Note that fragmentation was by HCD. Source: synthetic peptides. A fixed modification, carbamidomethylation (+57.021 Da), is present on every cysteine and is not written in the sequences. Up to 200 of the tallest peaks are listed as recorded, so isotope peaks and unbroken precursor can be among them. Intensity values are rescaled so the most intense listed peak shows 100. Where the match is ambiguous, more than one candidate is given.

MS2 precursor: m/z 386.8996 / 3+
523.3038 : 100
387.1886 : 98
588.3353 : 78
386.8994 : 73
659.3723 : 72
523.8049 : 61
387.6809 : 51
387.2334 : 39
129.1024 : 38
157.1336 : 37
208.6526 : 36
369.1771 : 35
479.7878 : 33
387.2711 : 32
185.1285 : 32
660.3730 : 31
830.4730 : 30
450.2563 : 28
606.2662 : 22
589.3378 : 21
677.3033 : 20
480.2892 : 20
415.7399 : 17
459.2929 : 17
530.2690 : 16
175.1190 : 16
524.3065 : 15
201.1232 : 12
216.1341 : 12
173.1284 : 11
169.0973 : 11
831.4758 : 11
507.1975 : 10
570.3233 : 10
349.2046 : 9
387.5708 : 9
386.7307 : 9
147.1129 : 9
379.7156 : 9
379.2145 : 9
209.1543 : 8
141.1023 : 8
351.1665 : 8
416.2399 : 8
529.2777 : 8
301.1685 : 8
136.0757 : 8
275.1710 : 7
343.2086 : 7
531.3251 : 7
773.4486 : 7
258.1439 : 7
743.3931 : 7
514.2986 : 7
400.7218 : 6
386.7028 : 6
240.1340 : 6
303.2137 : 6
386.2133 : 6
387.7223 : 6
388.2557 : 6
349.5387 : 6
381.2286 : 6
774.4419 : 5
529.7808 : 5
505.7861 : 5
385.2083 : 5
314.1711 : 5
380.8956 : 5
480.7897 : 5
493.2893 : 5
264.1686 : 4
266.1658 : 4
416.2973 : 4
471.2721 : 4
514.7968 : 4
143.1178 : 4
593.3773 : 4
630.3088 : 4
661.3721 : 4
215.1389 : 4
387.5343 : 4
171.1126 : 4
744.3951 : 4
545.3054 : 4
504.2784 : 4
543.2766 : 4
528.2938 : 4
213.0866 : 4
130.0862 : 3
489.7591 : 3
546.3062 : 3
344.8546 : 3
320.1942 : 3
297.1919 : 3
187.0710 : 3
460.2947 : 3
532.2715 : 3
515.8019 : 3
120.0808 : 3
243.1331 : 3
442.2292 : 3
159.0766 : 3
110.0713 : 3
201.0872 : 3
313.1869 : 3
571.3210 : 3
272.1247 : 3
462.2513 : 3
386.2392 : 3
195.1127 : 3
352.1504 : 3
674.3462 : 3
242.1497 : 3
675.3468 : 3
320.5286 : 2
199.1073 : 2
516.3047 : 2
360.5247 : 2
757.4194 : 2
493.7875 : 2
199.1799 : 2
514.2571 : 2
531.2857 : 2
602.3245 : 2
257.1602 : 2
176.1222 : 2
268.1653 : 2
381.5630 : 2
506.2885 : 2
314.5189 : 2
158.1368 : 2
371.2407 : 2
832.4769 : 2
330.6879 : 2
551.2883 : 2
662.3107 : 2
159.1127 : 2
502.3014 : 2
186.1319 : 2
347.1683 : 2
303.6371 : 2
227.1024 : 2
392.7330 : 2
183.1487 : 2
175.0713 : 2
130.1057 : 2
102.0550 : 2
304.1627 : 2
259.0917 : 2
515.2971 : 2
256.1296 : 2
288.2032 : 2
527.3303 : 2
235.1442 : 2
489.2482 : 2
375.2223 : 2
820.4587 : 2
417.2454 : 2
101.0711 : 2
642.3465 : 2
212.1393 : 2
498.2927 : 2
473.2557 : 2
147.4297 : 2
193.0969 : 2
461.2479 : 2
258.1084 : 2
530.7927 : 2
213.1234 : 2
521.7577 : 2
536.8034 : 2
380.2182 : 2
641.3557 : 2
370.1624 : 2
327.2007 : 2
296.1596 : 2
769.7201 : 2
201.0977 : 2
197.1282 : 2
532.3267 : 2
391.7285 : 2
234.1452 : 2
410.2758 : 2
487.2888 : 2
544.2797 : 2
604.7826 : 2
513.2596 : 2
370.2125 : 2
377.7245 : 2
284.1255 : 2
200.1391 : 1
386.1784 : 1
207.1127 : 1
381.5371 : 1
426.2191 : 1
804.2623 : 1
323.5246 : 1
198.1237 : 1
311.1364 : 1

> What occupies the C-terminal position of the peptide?
R, that is, arginine.

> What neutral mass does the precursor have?
That works out to 1157.677 Da: (m/z − 1.00728) × 3.

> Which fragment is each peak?
y1 +R = 175.12 | y2 +K = 303.21 | y3 +L = 416.30 | y3 2+ = 208.65 | y4 +D = 531.33 | y4 2+ = 266.17 | y5 2+ +E = 330.69 | y6 +L = 773.45 | y7 +G = 830.47 | y7 2+ = 415.74 | y8 2+ +K = 479.79 | y8 3+ = 320.19 | y9 2+ +S = 523.30 | y9 3+ = 349.20 | b2 +IS = 201.12 | b7 = 743.39 | y3-NH3 2+ = 200.14 | y4-NH3 = 514.30 | y4-H2O 2+ = 257.16 | y8-NH3 2+ = 471.27 | a2 = 173.13 | parent-H2O 3+ = 380.90 | parent 3+ = 386.90 | internal SKGL = 386.24 | E immonium = 102.06 | y1 isotope = 176.12 | y3 2+ isotope = 209.15 | y8 3+ isotope = 320.53 | y9 3+ isotope = 349.54 | parent-H2O 3+ isotope = 381.23 | parent-H2O 3+ 2nd isotope = 381.56 | parent 3+ isotope = 387.23 | parent 3+ 2nd isotope = 387.57 | y7 2+ isotope = 416.24 | y8 2+ isotope = 480.29 | y8 2+ 2nd isotope = 480.79 | y4-NH3 isotope = 515.30 | y9 2+ isotope = 523.80 | y9 2+ 2nd isotope = 524.31 | y4 isotope = 532.33 | b7 isotope = 744.40 | y7 isotope = 831.48 | y7 2nd isotope = 832.48

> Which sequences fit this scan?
{"ISKGLEDLKR": 0.99}